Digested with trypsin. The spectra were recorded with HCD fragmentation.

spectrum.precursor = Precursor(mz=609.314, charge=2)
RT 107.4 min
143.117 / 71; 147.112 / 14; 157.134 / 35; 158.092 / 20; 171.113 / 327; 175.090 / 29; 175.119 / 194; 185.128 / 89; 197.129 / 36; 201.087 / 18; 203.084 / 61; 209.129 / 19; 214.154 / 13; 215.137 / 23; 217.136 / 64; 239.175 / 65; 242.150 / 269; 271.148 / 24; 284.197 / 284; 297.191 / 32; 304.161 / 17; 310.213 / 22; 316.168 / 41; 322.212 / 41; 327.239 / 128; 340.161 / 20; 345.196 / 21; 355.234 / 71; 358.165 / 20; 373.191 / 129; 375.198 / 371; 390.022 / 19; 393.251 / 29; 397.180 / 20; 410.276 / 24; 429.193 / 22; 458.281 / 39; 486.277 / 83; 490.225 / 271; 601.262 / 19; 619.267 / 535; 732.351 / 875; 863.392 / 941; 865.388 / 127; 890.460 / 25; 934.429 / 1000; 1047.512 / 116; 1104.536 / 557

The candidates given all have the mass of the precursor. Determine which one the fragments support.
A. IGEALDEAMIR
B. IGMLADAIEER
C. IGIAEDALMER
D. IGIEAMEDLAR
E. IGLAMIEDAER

Option: E; peptide: IGLAMIEDAER. Matched b and y ions by option: 4 for A, 7 for B, 9 for C, 6 for D and 14 for E.

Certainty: 99%
Peaks accounted for: [(175.12, "y_1+"), (304.16, "y_2+"), (375.20, "y_3+"), (490.23, "y_4+"), (619.27, "y_5+"), (732.35, "y_6+"), (863.39, "y_7+"), (934.43, "y_8+"), (1047.51, "y_9+"), (1104.54, "y_10+"), (171.11, "b_2+"), (284.20, "b_3+"), (355.23, "b_4+"), (486.28, "b_5+"), (158.09, "y_1-NH3+"), (601.26, "y_5-H2O+"), (143.12, "a_2+"), (327.24, "a_4+"), (458.28, "a_5+"), (157.13, "int(LA-CO)"), (175.09, "int(AM-CO)"), (185.13, "int(LA)"), (201.09, "int(AE)"), (203.08, "int(AM)"), (242.15, "int(GLA)"), (316.17, "int(LAM)"), (373.19, "int(GLAM)")]